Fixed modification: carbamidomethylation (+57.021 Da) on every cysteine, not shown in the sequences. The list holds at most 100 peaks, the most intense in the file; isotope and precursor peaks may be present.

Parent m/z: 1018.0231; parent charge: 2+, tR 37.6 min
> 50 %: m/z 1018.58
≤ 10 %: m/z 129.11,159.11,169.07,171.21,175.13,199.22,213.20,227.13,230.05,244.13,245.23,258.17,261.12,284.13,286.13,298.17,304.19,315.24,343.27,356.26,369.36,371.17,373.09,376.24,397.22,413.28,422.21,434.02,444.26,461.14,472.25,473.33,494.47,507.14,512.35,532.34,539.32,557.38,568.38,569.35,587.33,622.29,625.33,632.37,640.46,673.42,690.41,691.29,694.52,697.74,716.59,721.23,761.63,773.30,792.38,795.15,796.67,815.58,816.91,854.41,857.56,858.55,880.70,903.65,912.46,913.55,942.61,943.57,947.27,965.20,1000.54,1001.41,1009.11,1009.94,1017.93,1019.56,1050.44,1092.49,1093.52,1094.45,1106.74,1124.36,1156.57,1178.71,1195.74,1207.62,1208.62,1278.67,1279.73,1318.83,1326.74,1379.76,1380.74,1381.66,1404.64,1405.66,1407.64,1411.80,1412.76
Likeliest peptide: SAVADLVTAGTHPSCPKPAR (fairly high)
Modified residues: only the fixed ones
Chemical formula: C86H143N27O28S
Matched intensity: 15%
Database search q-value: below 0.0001
From protein: Indole-3-glycerol phosphate synthase (trpC, A0QX95)
Position in protein: 253-272
Measured neutral mass: 2034.032 Da
Order taken from the database: S1-A2, A4-D5, G10-H12, S14-C15, P16-K17, P18-A19
Peak labels: b2 159.11 | y1 175.13 | a3 230.05 | b3 258.17 | y3 343.27 | b5 444.26 | b6-18 539.32 | b6 557.38 | y5 568.38 | y13^2+ 690.41 | y15^2+ 796.67 | y7 815.58 | y8 912.46 | y8 iso1 913.55 | prec-18^2+ 1009.11 | y11 1207.62 | y11 iso1 1208.62 | y12 1278.67 | y13 1379.76 | y13 iso1 1380.74

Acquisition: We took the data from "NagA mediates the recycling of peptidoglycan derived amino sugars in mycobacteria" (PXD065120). Origin (species): Mycolicibacterium smegmatis. Sample details: material: whole cells; medium: Middlebrook 7H9; time: mid-exponential phase (OD600 0.8); genotype: wild type. Enzyme used for proteolysis: trypsin. The data come from Orbitrap Fusion. Fragments were measured at unit resolution, so match them within 0.5 m/z.